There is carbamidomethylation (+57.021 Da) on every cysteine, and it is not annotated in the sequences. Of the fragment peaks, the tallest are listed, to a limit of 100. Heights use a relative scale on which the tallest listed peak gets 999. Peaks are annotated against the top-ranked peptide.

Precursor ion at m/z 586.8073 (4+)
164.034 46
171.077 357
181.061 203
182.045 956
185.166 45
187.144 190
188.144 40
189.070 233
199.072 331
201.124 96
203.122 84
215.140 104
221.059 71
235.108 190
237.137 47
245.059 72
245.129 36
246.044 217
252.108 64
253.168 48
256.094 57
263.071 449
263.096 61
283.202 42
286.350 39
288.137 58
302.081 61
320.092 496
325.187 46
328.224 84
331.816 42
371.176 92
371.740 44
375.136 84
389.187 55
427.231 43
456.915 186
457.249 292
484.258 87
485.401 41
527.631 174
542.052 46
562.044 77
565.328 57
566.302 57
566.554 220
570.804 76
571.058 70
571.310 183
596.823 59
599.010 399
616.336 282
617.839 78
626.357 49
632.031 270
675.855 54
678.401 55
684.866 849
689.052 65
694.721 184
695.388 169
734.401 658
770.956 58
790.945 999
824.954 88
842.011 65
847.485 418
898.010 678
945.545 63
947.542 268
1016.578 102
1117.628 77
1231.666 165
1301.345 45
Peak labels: 187.144: internal TI-CO | 189.070: internal GM | 199.072: b2-CH4SO | 201.124: internal VT | 215.140: internal TI | 237.137: internal VH | 245.059: b2-H2O | 252.108: internal HN | 256.094: b3-CH4SO | 263.071: b2 | 288.137: internal GMV | 302.081: b3-H2O | 320.092: b3 | 328.224: internal TIL | 389.187: internal GMVT | 456.915: y12 3+ | 457.249: y12 3+ 13C | 527.631: y14 3+ | 565.328: y15 3+ | 570.804: p-CH4SO 4+ | 571.058: p-CH4SO 4+ 13C | 571.310: p-CH4SO 4+ 13C2 | 599.010: y16 3+ | 616.336: y11 2+ | 632.031: y17 3+ | 675.855: y12-H2O 2+ | 684.866: y12 2+ | 694.721: y19 3+ | 734.401: y13 2+ | 790.945: y14 2+ | 847.485: y15 2+ | 898.010: y16 2+ | 945.545: y8 | 947.542: y17 2+ | 1016.578: y9 | 1117.628: y10 | 1231.666: y11
Best match: DM(ox)GMVTILVHNTASALRELEK, 0.99
PTMs: oxidation on M2; Calculated monoisotopic mass: 2343.1927 Da; Error: +3.2 ppm; Matched intensity: 69%; Bonds covered: 12 of 20; Source protein: Bifunctional epoxide hydrolase 2 (Ephx2, P34914); Position in protein: 195-215; Species: Mus musculus; Precursor neutral mass: 2343.200 Da

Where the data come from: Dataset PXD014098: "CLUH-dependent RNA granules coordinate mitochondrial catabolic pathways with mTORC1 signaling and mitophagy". Sample organism: Mus musculus. The sample: material: primary hepatocytes; genotype: liver-specific Cluh knockout. The protease here was trypsin. The mass spectrometer used was Q Exactive, with HCD as the fragmentation method.